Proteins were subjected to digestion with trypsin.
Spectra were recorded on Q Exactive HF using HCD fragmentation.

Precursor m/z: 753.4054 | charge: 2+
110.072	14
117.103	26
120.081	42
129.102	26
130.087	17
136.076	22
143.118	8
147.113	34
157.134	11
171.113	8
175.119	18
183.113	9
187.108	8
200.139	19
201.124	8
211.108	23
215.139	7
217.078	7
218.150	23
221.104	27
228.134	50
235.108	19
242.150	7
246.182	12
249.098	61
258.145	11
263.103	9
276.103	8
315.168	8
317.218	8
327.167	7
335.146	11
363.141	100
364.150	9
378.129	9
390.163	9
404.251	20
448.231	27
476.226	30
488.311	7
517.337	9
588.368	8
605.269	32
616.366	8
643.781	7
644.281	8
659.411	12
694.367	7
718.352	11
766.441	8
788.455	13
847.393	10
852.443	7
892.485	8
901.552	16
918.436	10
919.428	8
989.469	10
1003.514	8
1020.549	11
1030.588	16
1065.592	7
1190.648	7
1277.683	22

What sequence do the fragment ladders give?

Precursor: m/z 753.4054; charge: 2+; neutral mass: 1504.796 Da.

y series, reading in from the C-terminus, initial value water plus a proton (19.018):
y1 147.113: +128.095 = K
y2 218.150: +71.037 = A
y3 317.218: +99.068 = V
y4 404.251: +87.033 = S
y5 517.337: +113.086 = L/I
y6 588.368: +71.031 = A
y7 659.411: +71.043 = A
y8 788.455: +129.044 = E
y10 1030.588: +242.133 = possibly E + L/I, or K + N
Interval from the last y ion to the full peptide (MH+): 475.22 = an open gap

From a start of one proton (1.007), the b ions read from the N-terminal end:
b2 249.098: +248.091 = possibly M(+15.99) + T
b3 363.141: +114.043 = N
b4 476.226: +113.085 = L/I
b5 605.269: +129.043 = E
b6 718.352: +113.083 = L/I
b7 847.393: +129.041 = E
b8 918.436: +71.043 = A
b9 989.469: +71.033 = A

Together the steps give <248.091>NLELEAALSVAK, with each open stretch written as its mass. Each L may be isoleucine.

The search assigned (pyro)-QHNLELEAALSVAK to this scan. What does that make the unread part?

Gap 248.091 -> (pyro)-QH (248.091)
Peptide mass: 1504.789 Da (calculated).

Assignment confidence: firm, 99%
Annotated peaks:
- 363.141: b3
- 249.098: b2
- 228.134: int NL
- 147.113: y1
- 605.269: b5
- 476.226: b4
- 221.104: a2
- 448.231: a4
- 129.102: y1-H2O
- 218.150: y2
- 404.251: y4
- 200.139: y2-H2O
- 130.087: y1-NH3
- 1030.588: y10
- 110.072: immonium H
- 788.455: y8
- 659.411: y7
- 258.145: int SVA
- 718.352: b6
- 335.146: a3
- 847.393: b7
- 918.436: b8
- 989.469: b9
- 517.337: y5
- 588.368: y6
- 317.218: y3
- 143.118: int VA-CO
- 171.113: int VA
- 201.124: y2-NH3
- 187.108: int SV